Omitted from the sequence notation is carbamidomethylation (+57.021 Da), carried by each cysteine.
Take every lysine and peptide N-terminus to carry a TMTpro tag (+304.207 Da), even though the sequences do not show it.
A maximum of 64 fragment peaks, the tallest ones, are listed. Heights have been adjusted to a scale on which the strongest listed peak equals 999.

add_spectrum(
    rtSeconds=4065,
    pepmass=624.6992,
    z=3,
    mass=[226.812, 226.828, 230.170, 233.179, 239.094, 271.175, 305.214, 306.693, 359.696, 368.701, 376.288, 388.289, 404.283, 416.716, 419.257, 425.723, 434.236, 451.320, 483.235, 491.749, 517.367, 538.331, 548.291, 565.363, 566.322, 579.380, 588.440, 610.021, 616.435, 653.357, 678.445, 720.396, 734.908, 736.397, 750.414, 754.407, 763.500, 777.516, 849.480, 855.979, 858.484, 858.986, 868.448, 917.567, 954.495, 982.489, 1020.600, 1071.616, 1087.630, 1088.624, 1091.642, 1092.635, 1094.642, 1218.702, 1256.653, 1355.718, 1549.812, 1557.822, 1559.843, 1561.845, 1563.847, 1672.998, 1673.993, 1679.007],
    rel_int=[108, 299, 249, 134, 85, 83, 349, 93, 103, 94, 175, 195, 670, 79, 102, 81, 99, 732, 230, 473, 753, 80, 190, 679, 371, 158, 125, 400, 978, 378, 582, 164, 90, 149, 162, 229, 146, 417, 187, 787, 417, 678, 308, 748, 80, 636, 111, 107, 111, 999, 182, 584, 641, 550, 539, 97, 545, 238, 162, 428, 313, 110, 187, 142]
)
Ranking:
  GGFSTNNIVLNK - secure, 99%
Modified residues: only the fixed ones; Elemental formula: C71[13C]14H140N18[15N]4O24; Theoretical neutral mass: 1871.0762 Da; Mass error: -0.2 ppm; Matched intensity: 25%; Backbone bonds with an ion: 10 of 11; Order taken from the database: G1-G2
Interpreted peaks: y1 = 451.320; y2 = 565.363; b7 = 982.489; y3 = 678.445; y4 = 777.516; b4 = 653.357; b3 = 566.322; tag ion = 305.214; b6 = 868.448; b5 = 754.407; b5-H2O = 736.397; b2 = 419.257; a3 = 538.331; a7 = 954.495

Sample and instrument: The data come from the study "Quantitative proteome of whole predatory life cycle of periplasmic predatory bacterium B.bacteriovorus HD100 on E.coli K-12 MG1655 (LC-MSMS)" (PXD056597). Sample origin: Bdellovibrio bacteriovorus HD100. Conditions of this sample: strain: HD100 and K-12 MG1655; material: cell pellet; genotype: wild type; medium: Ca/HEPES buffer. Enzyme used for proteolysis: trypsin. These spectra were measured on Orbitrap Fusion Lumos.